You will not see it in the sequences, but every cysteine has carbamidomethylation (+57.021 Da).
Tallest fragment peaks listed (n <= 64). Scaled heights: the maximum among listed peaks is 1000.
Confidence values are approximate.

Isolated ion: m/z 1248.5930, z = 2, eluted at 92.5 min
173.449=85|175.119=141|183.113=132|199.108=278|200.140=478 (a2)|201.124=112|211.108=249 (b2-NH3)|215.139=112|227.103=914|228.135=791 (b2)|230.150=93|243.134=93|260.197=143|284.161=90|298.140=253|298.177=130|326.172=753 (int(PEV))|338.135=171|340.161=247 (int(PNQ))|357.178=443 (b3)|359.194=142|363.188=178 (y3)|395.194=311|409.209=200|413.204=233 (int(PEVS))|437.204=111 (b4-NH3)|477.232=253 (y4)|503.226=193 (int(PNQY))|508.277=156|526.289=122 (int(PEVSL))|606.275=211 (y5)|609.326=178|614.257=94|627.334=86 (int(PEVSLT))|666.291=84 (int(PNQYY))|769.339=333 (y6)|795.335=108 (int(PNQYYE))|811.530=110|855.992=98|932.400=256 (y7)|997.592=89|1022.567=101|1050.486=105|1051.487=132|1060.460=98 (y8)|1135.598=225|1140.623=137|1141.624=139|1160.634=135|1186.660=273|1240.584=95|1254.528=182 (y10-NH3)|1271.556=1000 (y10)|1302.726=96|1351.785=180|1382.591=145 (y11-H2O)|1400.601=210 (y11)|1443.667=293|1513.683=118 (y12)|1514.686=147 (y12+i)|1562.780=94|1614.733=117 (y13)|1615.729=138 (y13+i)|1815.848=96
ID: NLEPEVSLTLEPNQYYENSEK (confident, 99%)
Calculated monoisotopic mass: 2495.1704 Da
Matched intensity: 54%
Source protein: ABC transporter, substrate-binding protein, family 5 (oppA, D5RFD6)
Protein's organism: Fusobacterium nucleatum
Order taken from the database: N1-L2, P4-L8, P12-N13, S19-K21

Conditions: The sample originates from Fusobacterium nucleatum subsp. nucleatum ATCC 23726. Enzymatic digestion was performed using trypsin. Acquisition details: instrument Orbitrap Fusion, fragmentation HCD.